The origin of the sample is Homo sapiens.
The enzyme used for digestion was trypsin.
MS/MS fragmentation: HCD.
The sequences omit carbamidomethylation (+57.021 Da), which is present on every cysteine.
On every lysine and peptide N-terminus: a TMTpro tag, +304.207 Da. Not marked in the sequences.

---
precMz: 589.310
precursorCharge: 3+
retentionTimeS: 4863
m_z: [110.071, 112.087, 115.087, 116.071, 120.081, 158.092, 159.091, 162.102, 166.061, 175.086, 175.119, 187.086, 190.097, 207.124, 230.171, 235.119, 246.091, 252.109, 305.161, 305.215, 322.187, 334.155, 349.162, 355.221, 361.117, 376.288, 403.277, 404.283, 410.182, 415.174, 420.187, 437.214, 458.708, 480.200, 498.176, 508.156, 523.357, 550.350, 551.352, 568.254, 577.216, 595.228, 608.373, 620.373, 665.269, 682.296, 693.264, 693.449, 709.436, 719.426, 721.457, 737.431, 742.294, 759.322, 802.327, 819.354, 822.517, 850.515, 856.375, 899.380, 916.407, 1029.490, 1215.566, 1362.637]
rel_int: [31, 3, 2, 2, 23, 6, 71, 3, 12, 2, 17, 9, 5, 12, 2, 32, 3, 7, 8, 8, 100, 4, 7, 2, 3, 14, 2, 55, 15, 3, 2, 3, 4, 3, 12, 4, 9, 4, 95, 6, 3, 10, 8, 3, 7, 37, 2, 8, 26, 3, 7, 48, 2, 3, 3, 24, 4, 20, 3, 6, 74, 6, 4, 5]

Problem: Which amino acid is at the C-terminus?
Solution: R (arginine).

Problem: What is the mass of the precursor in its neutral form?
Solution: The m/z less the proton mass (1.00728), all multiplied by 3, is 1764.908 Da.

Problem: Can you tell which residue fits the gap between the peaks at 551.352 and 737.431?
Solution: The spacing of 186.079 matches tryptophan (W), whose residue mass is 186.079.

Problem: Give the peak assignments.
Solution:
175.119: y1
322.187: y2
437.214: y3
568.254: y4
682.296: y5
819.354: y6
410.182: y6^2
916.407: y7
458.708: y7^2
1029.490: y8
1215.566: y9
1362.637: y10
404.283: b1
551.352: b2
737.431: b3
850.515: b4
158.092: y1-NH3
305.161: y2-NH3
420.187: y3-NH3
665.269: y5-NH3
802.327: y6-NH3
899.380: y7-NH3
719.426: b3-H2O
376.288: a1
523.357: a2
709.436: a3
822.517: a4
207.124: internal-PH-CO
235.119: internal-PH
246.091: internal-NM
252.109: internal-HN
334.155: internal-FW
349.162: internal-PHN
361.117: internal-NMD
480.200: internal-PHNM
498.176: internal-HNMD
595.228: internal-PHNMD
742.294: internal-PHNMDF
110.071: Imm-H
112.087: Imm-R-NH3
120.081: Imm-F
159.091: Imm-W
305.215: cleaved tag

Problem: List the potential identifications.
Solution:
1) VFWLPHNMDFR (confidence 0.99)

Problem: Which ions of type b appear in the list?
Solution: b1, b2, b3 and b4.

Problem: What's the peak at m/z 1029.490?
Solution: m/z 1029.490 is identified as y8, representing the last 8 residues (LPHNMDFR), charge 1+.

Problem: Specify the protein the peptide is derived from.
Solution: DNA-directed RNA polymerase, mitochondrial (POLRMT, O00411), residues 793 to 803.